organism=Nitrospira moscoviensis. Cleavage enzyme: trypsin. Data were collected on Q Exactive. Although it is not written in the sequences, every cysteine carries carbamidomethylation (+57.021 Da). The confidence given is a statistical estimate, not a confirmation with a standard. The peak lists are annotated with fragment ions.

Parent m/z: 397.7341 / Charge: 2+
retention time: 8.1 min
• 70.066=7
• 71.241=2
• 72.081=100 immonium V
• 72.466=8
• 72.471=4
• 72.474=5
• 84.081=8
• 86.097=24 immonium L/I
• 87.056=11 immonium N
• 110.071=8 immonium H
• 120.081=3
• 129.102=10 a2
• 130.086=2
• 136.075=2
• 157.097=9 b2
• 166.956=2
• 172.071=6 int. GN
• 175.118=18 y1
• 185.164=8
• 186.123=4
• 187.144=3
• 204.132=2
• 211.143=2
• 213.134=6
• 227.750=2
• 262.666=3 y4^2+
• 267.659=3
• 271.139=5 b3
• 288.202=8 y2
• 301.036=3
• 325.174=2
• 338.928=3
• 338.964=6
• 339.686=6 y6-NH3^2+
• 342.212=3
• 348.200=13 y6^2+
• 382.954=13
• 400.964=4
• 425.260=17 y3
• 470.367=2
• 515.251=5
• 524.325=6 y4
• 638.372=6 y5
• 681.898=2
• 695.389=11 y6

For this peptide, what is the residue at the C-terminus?
Arginine, i.e. R.

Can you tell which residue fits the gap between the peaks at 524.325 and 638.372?
The gap is 114.047, which matches asparagine (N), residue mass 114.043.

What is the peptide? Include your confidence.
1. VGNVHIR (prob. 99%)

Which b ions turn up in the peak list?
b2 and b3.